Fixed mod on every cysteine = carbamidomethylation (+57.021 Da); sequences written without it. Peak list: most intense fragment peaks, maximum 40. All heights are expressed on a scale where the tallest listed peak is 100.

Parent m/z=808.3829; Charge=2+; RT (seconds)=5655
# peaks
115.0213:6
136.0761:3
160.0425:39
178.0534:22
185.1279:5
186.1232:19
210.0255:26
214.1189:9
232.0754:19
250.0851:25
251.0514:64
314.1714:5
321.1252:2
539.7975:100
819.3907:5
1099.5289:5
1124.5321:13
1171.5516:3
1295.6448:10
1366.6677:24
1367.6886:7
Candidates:
1. LAEMGERPQSPVACA [0.90]
Mass error: +1.1 ppm | Matched intensity: 24% | Cleavages seen: 6 of 14 | Taxon: Pseudomonas putida | Precursor neutral mass: 1614.751 Da
Peak assignments: b2 (185.1279) | y2-H2O (232.0754) | y2 (250.0851) | b3 (314.1714) | y3 (321.1252) | b10 (1099.5289) | y11 (1171.5516) | b12 (1295.6448) | b13 (1366.6677)

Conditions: Species of origin: Pseudomonas putida KT2440. Conditions of this sample: strain: PaW85 (KT2440 isogenic); material: whole cells; genotype: rluA deletion; medium: M9 glucose + casamino acids; time: mid-log phase. Digestion enzyme: trypsin. For these measurements the instrument was LTQ Orbitrap XL.